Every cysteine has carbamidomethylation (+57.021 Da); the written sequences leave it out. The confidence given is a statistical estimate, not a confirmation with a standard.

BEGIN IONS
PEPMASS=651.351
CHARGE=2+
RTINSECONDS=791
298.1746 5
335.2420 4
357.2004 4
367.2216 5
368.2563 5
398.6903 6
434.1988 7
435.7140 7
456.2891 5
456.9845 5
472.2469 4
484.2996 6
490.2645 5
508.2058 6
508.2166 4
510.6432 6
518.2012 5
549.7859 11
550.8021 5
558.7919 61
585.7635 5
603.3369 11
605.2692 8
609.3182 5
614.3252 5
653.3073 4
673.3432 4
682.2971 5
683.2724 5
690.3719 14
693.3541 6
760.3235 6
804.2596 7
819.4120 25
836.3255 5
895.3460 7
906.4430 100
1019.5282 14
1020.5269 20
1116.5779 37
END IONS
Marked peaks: 298.1746 = int. PIS; 472.2469 = y4-H2O; 549.7859 = y10-H2O²⁺; 558.7919 = y10²⁺; 603.3369 = y5; 614.3252 = y11-NH3²⁺; 673.3432 = y6-NH3; 690.3719 = y6; 819.4120 = y7; 906.4430 = y8; 1019.5282 = y9; 1116.5779 = y10
Call: GKPISESLESVR
Match confidence: firm, 99%
Mods: none
Chemical formula: C55H96N16O20
Share of listed intensity explained: 64%
Backbone bonds with an ion: 6 of 11
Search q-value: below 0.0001
Precursor neutral mass: 1300.687 Da
Termini: one end was not made by the enzyme

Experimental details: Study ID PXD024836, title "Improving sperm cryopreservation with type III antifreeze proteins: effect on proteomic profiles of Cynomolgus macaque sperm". Conditions of this sample: organism: Macaca fascicularis; material: sperm. The enzyme used for digestion was trypsin. Instrument of acquisition: timsTOF Pro.